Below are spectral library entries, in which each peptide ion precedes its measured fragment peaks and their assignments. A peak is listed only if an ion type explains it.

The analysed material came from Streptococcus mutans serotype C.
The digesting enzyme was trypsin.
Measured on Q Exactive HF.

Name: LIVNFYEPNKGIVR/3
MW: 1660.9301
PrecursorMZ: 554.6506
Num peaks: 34
120.08 14 imm F
136.08 16 imm Y
175.12 10 y(1)
199.18 79 a(2)
214.12 31 int VN
227.18 31 b(2)
234.12 18 int NF-CO
262.12 11 int NF
265.12 4 int YE-CO
274.19 3 y(2)
283.14 13 int FY-CO
293.11 6 int YE
311.14 7 int FY
340.20 4 int PNK
361.19 14 int VNF
392.24 16 y(7)(2+)
425.18 9 int NFY
440.18 3 int FYE
444.29 13 y(4)
447.76 8 y(8)-H2O(2+)
538.30 6 y(9)(2+)
572.39 5 y(5)
611.83 18 y(10)(2+)
660.34 7 y(11)-NH3(2+)
668.85 15 y(11)(2+)
686.43 6 y(6)
709.87 3 y(12)-NH3(2+)
718.39 17 y(12)(2+)
766.46 5 y(7)-NH3
783.48 100 y(7)
912.52 35 y(8)
1075.59 35 y(9)
1222.65 13 y(10)
1336.69 3 y(11)
Chance of being right: 99%

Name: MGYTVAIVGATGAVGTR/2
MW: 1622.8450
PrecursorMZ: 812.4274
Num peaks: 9
136.08 67 imm Y
175.12 25 y(1)
435.17 12 b(4)-H2O
732.40 13 y(8)
789.42 100 y(9)
888.49 87 y(10)
1001.57 70 y(11)
1072.61 80 y(12)
1171.68 15 y(13)
Chance of being right: 99%

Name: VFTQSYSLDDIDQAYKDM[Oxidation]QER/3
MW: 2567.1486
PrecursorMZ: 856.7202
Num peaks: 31
219.15 100 a(2)
247.14 57 b(2)
299.14 10 int TQS-H2O
304.16 6 y(2)
317.15 17 int TQS
348.19 10 b(3)
431.17 9 int SLDD
515.26 26 y(4)-CH4SO
579.25 24 y(4)
630.28 23 y(5)-CH4SO
694.28 29 y(5)
758.37 18 y(6)-CH4SO
764.35 7 y(12)(2+)
789.85 6 y(13)-CH4SO(2+)
821.85 8 y(13)(2+)
889.91 19 y(15)-CH4SO(2+)
921.44 24 y(7)-CH4SO
921.91 10 y(15)(2+)
971.44 8 y(16)-CH4SO(2+)
971.94 17 y(16)-CH4SO(2+) isotope
985.44 24 y(7)
992.47 21 y(8)-CH4SO
1003.45 18 y(16)(2+)
1038.46 8 y(8)-H2O
1046.95 8 y(17)(2+)
1056.47 17 y(8)
1184.53 24 y(9)
1299.55 17 y(10)
1300.56 23 y(10) isotope
1348.65 6 y(11)-CH4SO
1642.71 15 y(13)
Chance of being right: 99%

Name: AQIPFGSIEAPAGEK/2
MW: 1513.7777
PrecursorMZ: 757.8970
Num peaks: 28
120.08 2 imm F
129.10 5 y(1)-H2O
172.11 2 a(2)
183.08 24 b(2)-NH3
200.10 100 b(2)
217.13 18 int PF-CO
245.13 7 int PF
297.16 1 int APAG
302.15 6 int PFG
313.19 7 b(3)
333.18 2 y(3)
355.16 2 int PAGE
387.19 1 y(4)-NH3
389.18 5 int PFGS
483.25 3 y(5)-H2O
501.27 35 y(5)
572.30 20 y(6)
601.81 13 y(12)(2+)
631.31 4 int PFGSIE
658.34 2 y(13)(2+)
684.34 1 b(7)-NH3
701.34 13 y(7)
814.43 6 y(8)
901.46 7 y(9)
958.49 30 y(10)
1105.56 16 y(11)
1202.60 60 y(12)
1315.69 4 y(13)
Chance of being right: 99%